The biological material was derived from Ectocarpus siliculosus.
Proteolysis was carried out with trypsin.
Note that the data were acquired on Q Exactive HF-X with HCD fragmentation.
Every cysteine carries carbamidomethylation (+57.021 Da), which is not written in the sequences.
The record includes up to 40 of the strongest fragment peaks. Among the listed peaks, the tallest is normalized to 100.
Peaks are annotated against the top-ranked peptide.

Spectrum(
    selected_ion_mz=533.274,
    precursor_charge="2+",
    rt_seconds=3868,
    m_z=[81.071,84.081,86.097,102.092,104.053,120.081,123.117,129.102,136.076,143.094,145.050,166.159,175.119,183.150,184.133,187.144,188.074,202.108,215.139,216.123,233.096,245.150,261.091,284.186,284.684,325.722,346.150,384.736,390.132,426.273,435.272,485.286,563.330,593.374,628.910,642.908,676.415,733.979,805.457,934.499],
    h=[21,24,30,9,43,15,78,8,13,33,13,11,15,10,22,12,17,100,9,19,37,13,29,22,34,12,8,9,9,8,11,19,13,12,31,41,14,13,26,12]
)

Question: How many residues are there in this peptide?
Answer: Its length is 8 residues.

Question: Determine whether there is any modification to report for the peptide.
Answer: None to report.

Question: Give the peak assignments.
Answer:
175.119,y1 +R
435.272,y3 +LF
563.330,y4 +Q
676.415,y5 +L
805.457,y6 +E
934.499,y7 +E
261.091,b2 +ME
390.132,b3 +E
233.096,a2
86.097,immonium L/I
104.053,immonium M
120.081,immonium F

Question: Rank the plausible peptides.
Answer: MEELQLFR
Match confidence: 0.99